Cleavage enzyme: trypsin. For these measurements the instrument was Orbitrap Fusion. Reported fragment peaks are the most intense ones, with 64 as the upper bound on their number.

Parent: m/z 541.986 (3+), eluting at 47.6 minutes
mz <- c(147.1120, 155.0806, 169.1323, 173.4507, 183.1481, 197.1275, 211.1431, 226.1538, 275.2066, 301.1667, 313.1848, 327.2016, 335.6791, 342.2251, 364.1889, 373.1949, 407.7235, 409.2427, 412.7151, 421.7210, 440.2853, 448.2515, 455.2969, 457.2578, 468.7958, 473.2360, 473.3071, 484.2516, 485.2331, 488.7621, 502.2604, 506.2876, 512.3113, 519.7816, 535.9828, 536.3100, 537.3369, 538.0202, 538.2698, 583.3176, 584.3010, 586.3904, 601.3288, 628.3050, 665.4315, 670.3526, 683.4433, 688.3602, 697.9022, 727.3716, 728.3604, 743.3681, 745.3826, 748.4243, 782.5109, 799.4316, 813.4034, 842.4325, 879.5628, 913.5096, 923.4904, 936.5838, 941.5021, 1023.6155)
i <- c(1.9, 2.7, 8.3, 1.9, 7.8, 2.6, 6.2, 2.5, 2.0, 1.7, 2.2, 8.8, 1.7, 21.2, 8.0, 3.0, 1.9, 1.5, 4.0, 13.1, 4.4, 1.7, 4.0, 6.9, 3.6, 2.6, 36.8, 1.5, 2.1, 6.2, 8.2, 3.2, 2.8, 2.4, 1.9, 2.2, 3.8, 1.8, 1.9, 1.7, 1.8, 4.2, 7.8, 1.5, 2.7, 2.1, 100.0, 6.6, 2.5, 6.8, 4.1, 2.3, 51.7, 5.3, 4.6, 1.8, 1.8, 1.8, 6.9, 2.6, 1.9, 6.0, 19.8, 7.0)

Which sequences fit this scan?
KTGSQVSGPVPLPTKK 99%

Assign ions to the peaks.
y1 = 147.1120, internal-GP = 155.0806, internal-PV-CO = 169.1323, internal-PL-CO = 183.1481, internal-PV = 197.1275, internal-PL = 211.1431, y2 = 275.2066, b6(2+) = 301.1667, internal-PTK = 327.2016, b7-H2O(2+) = 335.6791, y6(2+) = 342.2251, b8-H2O(2+) = 364.1889, b8(2+) = 373.1949, internal-PLPT = 409.2427, b9-H2O(2+) = 412.7151, b9(2+) = 421.7210, y8(2+) = 440.2853, y4-H2O = 455.2969, y9(2+) = 468.7958, y4 = 473.3071, b5-H2O = 484.2516, b5-NH3 = 485.2331, b5 = 502.2604, y10(2+) = 512.3113, b11(2+) = 519.7816, precursor-H2O(3+) = 535.9828, precursor-NH3(3+) = 536.3100, internal-PLPTK = 537.3369, b6-H2O = 583.3176, b6-NH3 = 584.3010, y5 = 586.3904, b6 = 601.3288, y6-H2O = 665.4315, b7-H2O = 670.3526, y6 = 683.4433, b7 = 688.3602, y14(2+) = 697.9022, b8-H2O = 727.3716, b8-NH3 = 728.3604, b8 = 745.3826, y15(2+) = 748.4243, y7 = 782.5109, b9 = 842.4325, y8 = 879.5628, a10 = 913.5096, b10-H2O = 923.4904, y9 = 936.5838, b10 = 941.5021, y10 = 1023.6155

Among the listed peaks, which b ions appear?
b5, b6, b7, b8, b9, b10 and b11.

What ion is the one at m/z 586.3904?
The identity of the m/z 586.3904 peak is y5: the last 5 residues (LPTKK), charge 1+.

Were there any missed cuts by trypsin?
The missed-cleavage count is 2, with no cut after K1 and K15.